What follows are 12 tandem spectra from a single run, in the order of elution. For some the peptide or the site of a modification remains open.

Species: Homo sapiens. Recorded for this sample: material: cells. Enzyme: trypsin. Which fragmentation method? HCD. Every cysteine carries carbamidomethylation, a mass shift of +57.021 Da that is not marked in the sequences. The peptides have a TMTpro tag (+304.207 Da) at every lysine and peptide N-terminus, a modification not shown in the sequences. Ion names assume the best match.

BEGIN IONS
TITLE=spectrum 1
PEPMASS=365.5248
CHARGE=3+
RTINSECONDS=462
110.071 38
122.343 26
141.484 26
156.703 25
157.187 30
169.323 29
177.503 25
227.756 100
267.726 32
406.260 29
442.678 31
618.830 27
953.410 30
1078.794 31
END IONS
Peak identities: -
Putative IDs: no reliable match

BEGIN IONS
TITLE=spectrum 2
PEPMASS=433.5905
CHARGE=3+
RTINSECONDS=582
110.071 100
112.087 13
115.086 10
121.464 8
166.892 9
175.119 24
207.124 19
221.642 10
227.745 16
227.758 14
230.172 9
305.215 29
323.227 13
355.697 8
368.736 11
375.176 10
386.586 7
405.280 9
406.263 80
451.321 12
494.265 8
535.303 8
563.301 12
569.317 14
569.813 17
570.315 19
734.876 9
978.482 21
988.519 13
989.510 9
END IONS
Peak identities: -
Putative IDs: no confident match

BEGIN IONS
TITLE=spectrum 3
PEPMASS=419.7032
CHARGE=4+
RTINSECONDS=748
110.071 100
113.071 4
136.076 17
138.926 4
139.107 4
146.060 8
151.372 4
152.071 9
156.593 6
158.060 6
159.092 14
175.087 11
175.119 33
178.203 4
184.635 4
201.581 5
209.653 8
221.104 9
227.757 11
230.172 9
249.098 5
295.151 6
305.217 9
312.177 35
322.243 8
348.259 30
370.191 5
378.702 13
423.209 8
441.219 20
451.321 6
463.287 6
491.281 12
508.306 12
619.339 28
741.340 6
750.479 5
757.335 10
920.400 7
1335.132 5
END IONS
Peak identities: -
Putative IDs: no confident match

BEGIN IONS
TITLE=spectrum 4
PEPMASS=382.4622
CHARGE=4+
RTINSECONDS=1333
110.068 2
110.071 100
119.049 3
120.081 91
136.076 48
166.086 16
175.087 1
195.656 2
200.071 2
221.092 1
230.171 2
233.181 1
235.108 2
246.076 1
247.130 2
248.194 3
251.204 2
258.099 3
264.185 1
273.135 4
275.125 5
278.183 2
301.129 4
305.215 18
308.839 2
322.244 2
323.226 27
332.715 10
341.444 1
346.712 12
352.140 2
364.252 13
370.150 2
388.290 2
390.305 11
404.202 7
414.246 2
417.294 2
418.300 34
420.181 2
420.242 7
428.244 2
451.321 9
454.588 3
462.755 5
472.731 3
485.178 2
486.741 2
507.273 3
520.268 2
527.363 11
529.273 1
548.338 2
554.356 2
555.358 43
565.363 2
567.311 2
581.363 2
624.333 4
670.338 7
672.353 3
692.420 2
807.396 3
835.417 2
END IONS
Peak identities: -
Putative IDs: no peptide assigned

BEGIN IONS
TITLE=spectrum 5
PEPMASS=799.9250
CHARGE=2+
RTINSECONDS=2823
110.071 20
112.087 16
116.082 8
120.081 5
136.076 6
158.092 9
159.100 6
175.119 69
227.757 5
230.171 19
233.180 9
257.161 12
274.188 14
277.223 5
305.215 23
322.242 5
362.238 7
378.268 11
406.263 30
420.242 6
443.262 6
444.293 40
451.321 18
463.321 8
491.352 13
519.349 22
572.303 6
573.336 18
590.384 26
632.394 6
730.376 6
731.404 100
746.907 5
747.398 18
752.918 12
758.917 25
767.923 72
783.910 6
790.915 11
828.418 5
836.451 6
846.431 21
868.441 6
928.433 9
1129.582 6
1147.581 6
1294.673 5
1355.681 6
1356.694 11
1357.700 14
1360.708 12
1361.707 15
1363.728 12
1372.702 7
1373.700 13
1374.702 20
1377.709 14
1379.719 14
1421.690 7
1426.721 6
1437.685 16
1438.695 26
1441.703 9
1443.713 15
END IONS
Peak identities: -
Putative IDs: no reliable match

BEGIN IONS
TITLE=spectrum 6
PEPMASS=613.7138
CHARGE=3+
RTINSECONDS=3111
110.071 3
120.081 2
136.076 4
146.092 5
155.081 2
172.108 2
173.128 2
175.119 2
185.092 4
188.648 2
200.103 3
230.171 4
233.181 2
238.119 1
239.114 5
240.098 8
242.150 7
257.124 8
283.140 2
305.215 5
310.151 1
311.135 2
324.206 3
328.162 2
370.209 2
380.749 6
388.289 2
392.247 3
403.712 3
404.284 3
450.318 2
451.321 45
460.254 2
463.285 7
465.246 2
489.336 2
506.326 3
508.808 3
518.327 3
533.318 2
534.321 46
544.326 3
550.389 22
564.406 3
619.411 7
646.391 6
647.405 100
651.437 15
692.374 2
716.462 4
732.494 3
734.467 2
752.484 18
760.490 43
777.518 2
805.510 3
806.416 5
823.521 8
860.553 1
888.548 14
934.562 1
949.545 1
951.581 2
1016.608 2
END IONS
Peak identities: -
Putative IDs: no peptide assigned

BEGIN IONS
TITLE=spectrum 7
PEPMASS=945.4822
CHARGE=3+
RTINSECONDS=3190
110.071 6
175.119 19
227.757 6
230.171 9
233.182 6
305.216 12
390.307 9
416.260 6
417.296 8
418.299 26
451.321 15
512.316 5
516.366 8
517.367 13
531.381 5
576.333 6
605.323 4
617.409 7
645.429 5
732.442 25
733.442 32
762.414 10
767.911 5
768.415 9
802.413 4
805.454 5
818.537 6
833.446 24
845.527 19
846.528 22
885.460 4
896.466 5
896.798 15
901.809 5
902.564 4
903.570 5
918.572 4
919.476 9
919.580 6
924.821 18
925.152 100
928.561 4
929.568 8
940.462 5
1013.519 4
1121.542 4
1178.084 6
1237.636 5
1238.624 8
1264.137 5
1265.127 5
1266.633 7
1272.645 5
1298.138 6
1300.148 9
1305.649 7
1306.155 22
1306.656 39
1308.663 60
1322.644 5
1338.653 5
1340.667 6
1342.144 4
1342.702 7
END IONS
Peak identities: -
Putative IDs: not identified

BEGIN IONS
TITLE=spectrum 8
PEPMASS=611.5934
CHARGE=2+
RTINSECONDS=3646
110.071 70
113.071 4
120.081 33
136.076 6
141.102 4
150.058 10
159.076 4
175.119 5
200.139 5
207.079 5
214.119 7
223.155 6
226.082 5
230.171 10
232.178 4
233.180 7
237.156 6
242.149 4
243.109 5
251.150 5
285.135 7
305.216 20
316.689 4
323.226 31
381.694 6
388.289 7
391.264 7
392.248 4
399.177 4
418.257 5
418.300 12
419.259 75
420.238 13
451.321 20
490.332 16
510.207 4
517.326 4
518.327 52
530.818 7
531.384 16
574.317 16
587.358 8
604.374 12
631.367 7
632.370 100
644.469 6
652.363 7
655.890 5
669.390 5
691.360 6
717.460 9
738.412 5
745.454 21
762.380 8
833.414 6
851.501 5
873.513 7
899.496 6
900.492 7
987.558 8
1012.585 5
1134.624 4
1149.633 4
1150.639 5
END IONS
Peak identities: -
Putative IDs: not identified

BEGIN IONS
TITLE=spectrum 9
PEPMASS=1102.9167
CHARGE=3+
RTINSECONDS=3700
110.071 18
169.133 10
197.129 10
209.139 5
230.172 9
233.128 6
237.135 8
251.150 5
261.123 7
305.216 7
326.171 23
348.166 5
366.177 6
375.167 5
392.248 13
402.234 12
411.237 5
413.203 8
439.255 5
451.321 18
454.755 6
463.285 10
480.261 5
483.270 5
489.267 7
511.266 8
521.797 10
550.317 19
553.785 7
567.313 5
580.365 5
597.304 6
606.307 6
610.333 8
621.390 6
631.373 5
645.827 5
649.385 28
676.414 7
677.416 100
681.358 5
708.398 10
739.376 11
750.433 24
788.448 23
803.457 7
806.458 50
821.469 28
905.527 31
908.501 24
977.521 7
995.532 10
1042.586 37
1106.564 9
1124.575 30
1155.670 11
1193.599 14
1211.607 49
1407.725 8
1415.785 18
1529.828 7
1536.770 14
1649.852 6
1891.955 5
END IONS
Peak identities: imm. H 110.07 | internal-PV-CO 169.13 | internal-PV 197.13 | internal-HV-CO 209.14 | internal-PY-CO 233.13 | internal-HV 237.14 | internal-LH 251.15 | internal-PY 261.12 | whole tag 305.22 | internal-PVE 326.17 | internal-HVE-H2O 348.17 | internal-HVE 366.18 | internal-NPY 375.17 | b1 392.25 | internal-ESPV 413.20 | internal-PVEI 439.26 | y1 451.32 | b2 463.29 | internal-PYLH 511.27 | y6^2+ 521.80 | b3 550.32 | internal-PVEIQ 567.31 | y2 580.37 | internal-PYLHV 610.33 | a4 621.39 | b4-H2O 631.37 | b4 649.39 | y3 677.42 | internal-PVEIQN 681.36 | y9^2+ 708.40 | internal-PYLHVE 739.38 | b5 750.43 | y4-H2O 788.45 | b6-H2O 803.46 | y4 806.46 | b6 821.47 | y5 905.53 | b7 908.50 | b8-H2O 977.52 | b8 995.53 | y6 1042.59 | b9-H2O 1106.56 | b9 1124.58 | y7 1155.67 | b10-H2O 1193.60 | b10 1211.61 | b12 1407.73 | y9 1415.79 | y10 1529.83 | b13 1536.77 | b14 1649.85 | b16 1891.96
Putative IDs: {"SASVTASSESPVEIQNPYLHVEPEK": "99%"}
Calculated monoisotopic mass: 3305.7276 Da

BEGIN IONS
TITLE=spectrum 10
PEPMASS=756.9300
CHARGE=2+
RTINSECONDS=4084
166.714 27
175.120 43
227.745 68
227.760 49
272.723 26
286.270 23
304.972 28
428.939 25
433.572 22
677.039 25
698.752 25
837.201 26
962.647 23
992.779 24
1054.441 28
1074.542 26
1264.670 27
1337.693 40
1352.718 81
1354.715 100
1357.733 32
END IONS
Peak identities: -
Putative IDs: not identified

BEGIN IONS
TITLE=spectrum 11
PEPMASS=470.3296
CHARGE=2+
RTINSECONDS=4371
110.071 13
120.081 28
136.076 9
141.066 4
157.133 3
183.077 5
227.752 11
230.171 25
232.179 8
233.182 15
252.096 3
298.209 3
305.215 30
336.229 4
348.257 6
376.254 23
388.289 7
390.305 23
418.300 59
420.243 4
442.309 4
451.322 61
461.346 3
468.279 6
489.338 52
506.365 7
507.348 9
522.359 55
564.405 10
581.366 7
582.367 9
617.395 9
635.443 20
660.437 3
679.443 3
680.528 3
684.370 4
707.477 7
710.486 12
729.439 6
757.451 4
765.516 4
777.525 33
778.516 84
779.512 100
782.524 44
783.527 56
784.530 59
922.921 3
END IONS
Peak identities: -
Putative IDs: none found

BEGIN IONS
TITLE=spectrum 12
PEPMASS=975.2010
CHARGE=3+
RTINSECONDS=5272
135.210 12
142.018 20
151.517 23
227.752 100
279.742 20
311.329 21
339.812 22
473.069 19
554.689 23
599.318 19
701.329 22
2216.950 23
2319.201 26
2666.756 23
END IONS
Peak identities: -
Putative IDs: no confident match